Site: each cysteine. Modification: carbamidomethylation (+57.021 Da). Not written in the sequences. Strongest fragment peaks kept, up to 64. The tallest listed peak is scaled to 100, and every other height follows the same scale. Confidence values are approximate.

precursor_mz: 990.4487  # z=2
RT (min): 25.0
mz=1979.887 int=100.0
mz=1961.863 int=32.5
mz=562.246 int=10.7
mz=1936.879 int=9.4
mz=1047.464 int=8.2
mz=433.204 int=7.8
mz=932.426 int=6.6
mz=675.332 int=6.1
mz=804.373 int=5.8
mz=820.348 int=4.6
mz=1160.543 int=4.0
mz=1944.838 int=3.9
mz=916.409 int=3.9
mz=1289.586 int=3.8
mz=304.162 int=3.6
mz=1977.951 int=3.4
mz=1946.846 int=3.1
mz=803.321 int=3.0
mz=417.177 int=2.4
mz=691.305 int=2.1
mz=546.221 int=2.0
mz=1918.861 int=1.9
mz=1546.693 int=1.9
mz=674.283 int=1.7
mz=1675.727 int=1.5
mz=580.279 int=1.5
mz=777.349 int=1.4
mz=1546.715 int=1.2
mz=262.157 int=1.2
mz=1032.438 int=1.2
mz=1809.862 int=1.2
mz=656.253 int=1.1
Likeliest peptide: FR(+0.98)EEQELDQELEEER
How sure: 90%
Chemical formula: C82H126N22O35
Calculated mass: 1978.8756 Da
Cleavages seen: 11 of 14
From protein: Trichohyalin (Tchh, A0A0B4J1F9)
Position in protein: 1126-1140
Organism: Mus musculus
Precursor neutral mass: 1978.883 Da
Residues the ladder does not order: F1-R2, E4-Q5, E14-R15
Matched peaks: 304.162 y2 | 417.177 b3-NH3 | 433.204 y3 | 546.221 b4-NH3 | 562.246 y4 | 674.283 b5-NH3 | 675.332 y5 | 691.305 b5 | 803.321 b6-NH3 | 804.373 y6 | 820.348 b6 | 916.409 b7-NH3 | 932.426 y7 | 1047.464 y8 | 1160.543 y9 | 1289.586 y10 | 1546.693 y12 | 1675.727 y13 | 1979.887 precursor

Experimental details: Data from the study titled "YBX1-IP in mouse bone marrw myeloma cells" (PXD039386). Sample: Mus musculus. Proteins interacting with YBX1 were immunoprecipitated from total lysate of mouse bone marrow myeloma cells using a YBX1 antibody and identified by mass spectrometry. Recorded for this sample: material: bone marrow myeloma cells; treatment: immunoprecipitation with anti-YBX1 antibody; extract: YBX1 immunoprecipitate, in-gel trypsin digest. Cleavage enzyme: trypsin. How were the spectra acquired? On Q Exactive HF, using CID.